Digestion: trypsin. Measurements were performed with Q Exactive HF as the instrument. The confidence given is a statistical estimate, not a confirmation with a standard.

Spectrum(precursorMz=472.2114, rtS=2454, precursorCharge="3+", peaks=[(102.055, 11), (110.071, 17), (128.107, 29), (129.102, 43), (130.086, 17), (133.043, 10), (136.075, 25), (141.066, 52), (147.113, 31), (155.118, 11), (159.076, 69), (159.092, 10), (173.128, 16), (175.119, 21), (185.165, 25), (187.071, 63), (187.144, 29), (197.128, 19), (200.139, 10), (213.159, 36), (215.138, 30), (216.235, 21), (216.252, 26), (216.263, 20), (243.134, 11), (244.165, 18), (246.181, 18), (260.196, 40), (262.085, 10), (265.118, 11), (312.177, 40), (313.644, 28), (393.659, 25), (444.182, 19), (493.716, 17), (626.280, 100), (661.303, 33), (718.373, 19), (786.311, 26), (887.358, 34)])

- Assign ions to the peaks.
  y5+ at 626.280, a2+ at 159.076, b2+ at 187.071, y7+ at 887.358, y5++ at 313.644, y6+ at 786.311, y6++ at 393.659, y1+ at 175.119, y7++ at 444.182, y8++ at 493.716, imm H at 110.071, y4++ at 265.118, imm E at 102.055, imm C(cam) at 133.043

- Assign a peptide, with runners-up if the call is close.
  - GEEIVTC(cam)PHC(cam)GR (confidence 99%)

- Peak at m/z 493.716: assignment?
  m/z 493.716 corresponds to y8++, i.e. the last 8 residues (VTCPHCGR), charge 2+.

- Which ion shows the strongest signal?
  Assignment for m/z 626.280: y5+, i.e. the last 5 residues (PHCGR), charge 1+.

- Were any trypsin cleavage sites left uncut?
  Missed cleavages: none.

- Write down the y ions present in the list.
  y1, y4, y5, y6, y7 and y8.